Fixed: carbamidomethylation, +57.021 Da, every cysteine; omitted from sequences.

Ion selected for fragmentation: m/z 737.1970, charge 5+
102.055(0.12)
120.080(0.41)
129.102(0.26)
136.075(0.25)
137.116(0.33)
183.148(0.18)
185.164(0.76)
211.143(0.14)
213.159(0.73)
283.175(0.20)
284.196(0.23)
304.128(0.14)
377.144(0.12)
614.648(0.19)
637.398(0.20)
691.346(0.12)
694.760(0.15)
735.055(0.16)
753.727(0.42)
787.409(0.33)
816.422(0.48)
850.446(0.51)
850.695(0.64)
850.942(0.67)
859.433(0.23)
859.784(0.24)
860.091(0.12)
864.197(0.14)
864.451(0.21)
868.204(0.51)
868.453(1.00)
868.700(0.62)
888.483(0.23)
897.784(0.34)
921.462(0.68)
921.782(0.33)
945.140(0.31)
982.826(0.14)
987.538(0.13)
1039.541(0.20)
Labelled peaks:
mz,ion
753.727,y20 3+
787.409,y21 3+ +T
816.422,y22 3+ +S
859.433,y23 3+ +E
897.784,y24 3+ +D
921.462,y25 3+ +A
945.140,y26 3+ +A
982.826,y27 3+ +L
1039.541,y29 3+ +GI
694.760,y33 5+
213.159,b2 +IV
284.196,b3 +A
185.164,a2
283.175,internal-PGK
102.055,immonium E
Assignment: IVAPGKGILAADESTGSIAKRLQSIGTENTEENRR
ID confidence: probable
PTMs: none | Formula: C154H265N49O55 | Precursor mass error: +1.1 ppm | Cleavages seen: 11 of 34 | Protein match: Fructose-bisphosphate aldolase A (ALDOA, P04075)

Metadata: Sample organism: Homo sapiens. Digest: trypsin. Fragmentation used: HCD.